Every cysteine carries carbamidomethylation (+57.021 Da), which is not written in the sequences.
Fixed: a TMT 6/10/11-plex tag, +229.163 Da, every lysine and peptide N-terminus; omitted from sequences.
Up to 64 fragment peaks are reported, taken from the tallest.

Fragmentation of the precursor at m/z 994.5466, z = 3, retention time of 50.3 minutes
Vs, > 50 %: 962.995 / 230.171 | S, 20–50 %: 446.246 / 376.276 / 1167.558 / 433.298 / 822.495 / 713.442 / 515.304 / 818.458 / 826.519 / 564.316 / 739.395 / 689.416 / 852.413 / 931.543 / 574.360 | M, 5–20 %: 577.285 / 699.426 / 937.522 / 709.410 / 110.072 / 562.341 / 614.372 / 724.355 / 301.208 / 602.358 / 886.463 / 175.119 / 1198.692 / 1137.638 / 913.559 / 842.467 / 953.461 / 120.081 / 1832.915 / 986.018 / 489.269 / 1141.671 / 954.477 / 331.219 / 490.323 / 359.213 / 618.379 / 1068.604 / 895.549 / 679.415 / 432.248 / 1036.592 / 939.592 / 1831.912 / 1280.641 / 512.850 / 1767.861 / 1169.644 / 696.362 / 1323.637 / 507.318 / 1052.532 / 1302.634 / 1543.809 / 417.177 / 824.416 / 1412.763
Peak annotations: 110.072 -> imm(H), 230.171 -> tag ion, 376.276 -> y1, 490.323 -> y2, 515.304 -> b3, 614.372 -> b4, 618.379 -> y3, 689.416 -> y4, 713.442 -> b5, 818.458 -> y5, 826.519 -> b6, 895.549 -> b7-H2O, 913.559 -> b7, 931.543 -> y6, 1068.604 -> y7, 1141.671 -> b9, 1169.644 -> y8, 1198.692 -> b10
What it could be:
- IGDVVLSIDGINAQGMTHLEAQNK - high, 99%
Mods: only the fixed ones; Chemical formula: C123[13C]8H219N33[15N]2O41S; Monoisotopic mass: 2980.6058 Da; Matched intensity: 35%; Species: Homo sapiens; Observed mass: 2980.618 Da
Likely also present: TDMFQTVDLFEGK, charge 2, m/z 995.03; its peaks: 433.298 -> y2, 446.246 -> b2, 562.341 -> y3, 577.285 -> b3, 709.410 -> y4, 724.355 -> b4, 822.495 -> y5, 852.413 -> b5, 937.522 -> y6, 953.461 -> b6, 1036.592 -> y7, 1052.532 -> b7, 1137.638 -> y8, 1167.558 -> b8, 1280.641 -> b9, 1412.763 -> y10, 1543.809 -> y11

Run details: The sample was sourced from Homo sapiens. The sample: run type: fraction series; material: synovial tissue; mixed groups: rheumatoid arthritis pools and osteoarthritis pools; extract: high pH reversed-phase peptide fraction. Digestion protease: trypsin. Measured on Q Exactive (HCD).